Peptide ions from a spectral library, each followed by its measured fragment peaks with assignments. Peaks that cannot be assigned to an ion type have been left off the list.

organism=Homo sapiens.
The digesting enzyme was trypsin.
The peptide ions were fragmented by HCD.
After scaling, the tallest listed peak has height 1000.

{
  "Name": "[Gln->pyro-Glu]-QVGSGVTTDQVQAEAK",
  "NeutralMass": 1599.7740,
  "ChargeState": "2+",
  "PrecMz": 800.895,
  "peak_list": {"1246.621": [82, "y12"], "1189.597": [78, "y11"], "1090.536": [1000, "y10"], "989.490": [444, "y9"], "888.441": [314, "y8"], "773.414": [97, "y7"], "695.337": [78, "b8-H2O"], "645.358": [137, "y6"], "612.298": [109, "b7"], "546.287": [150, "y5"], "529.261": [72, "y5-NH3"], "418.230": [182, "y4"], "412.182": [360, "b5"], "394.172": [756, "b5-H2O"], "355.161": [189, "b4"], "347.192": [115, "y3"], "337.151": [253, "b4-H2O"], "327.167": [76, "a4"], "268.129": [73, "b3"], "218.149": [117, "y2"], "211.107": [79, "b2"], "201.123": [83, "y2-NH3"], "183.112": [98, "a2"], "147.113": [91, "y1"]}
}
Reliability: 99%

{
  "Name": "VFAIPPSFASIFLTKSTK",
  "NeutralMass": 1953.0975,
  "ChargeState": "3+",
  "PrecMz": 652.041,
  "peak_list": {"1523.843": [26, "y14"], "1426.792": [79, "y13"], "1329.739": [45, "y12"], "1242.708": [27, "y11"], "1095.641": [44, "y10"], "1024.604": [50, "y9"], "937.572": [18, "y8"], "824.488": [66, "y7"], "818.970": [15, "y15^2"], "762.427": [1000, "y14^2"], "753.422": [88, "y14-H2O^2"], "713.901": [130, "y13^2"], "704.896": [10, "y13-H2O^2"], "677.419": [23, "y6"], "587.283": [13, "internal PPSFAS"], "564.335": [36, "y5"], "500.251": [25, "internal PPSFA"], "463.288": [21, "y4"], "431.266": [15, "b4"], "429.213": [21, "internal PPSF"], "403.271": [43, "a4"], "403.198": [16, "internal PSFA"], "335.193": [66, "y3"], "332.197": [11, "internal FAI"], "332.161": [10, "internal PSF"], "318.181": [300, "b3"], "317.182": [10, "y3-H2O"], "282.145": [20, "internal PPS"], "248.161": [21, "y2"], "247.144": [315, "b2"], "230.150": [17, "y2-H2O"], "219.149": [237, "a2"], "219.113": [26, "internal FA"], "195.113": [12, "internal PP"], "185.128": [13, "internal AI"], "157.133": [42, "internal AI-CO"]}
}
Reliability: 99%

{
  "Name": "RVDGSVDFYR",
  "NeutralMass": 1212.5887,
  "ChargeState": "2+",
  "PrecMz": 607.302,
  "peak_list": {"1057.494": [178, "y9"], "1039.484": [143, "b9"], "1011.486": [96, "a9"], "958.425": [139, "y8"], "876.419": [195, "b8"], "859.393": [53, "b8-NH3"], "843.398": [545, "y7"], "729.352": [1000, "b7"], "712.324": [165, "b7-NH3"], "614.326": [72, "b6"], "600.279": [30, "y4"], "598.788": [812, "parent-NH3^2"], "598.297": [63, "parent-H2O^2"], "586.328": [37, "a6"], "583.249": [28, "y4-NH3"], "515.256": [37, "b5"], "485.250": [784, "y3"], "468.223": [54, "y3-NH3"], "371.203": [426, "b3"], "338.181": [37, "y2"], "321.155": [126, "y2-NH3"], "256.177": [46, "b2"], "175.119": [395, "y1"], "158.092": [56, "y1-NH3"], "157.108": [86, "y1-H2O"], "136.075": [182, "imm(Y)"], "120.081": [93, "imm(F)"], "112.087": [65, "imm(R-NH3)"]}
}
Reliability: 99%